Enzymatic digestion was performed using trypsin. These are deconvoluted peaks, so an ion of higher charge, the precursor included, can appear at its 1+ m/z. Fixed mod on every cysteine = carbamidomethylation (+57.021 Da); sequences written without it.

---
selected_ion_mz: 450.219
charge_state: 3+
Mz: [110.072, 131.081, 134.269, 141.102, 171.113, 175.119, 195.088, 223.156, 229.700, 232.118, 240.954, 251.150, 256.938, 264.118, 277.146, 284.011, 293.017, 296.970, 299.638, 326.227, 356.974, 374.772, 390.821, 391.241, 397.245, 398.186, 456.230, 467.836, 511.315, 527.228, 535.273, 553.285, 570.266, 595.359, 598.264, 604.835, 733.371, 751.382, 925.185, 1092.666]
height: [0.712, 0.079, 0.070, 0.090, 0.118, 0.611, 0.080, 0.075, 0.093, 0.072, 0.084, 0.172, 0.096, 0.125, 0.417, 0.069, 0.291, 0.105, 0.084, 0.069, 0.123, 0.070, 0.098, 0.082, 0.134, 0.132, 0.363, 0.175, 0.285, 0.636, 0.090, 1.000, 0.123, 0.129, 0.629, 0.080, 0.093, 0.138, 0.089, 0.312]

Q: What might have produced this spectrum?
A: HLM[Oxidation]EAPTPSGHR, near certain, 99%

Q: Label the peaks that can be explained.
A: {"y1": 175.12, "y4": 456.23, "y5": 553.29, "y5 2+": 277.15, "y7": 751.38, "b2": 251.15, "b3": 398.19, "b4": 527.23, "b4 2+": 264.12, "b5": 598.26, "b5 2+": 299.64, "y5-H2O": 535.27, "y7-H2O": 733.37, "a2": 223.16, "int GH": 195.09, "H immonium": 110.07}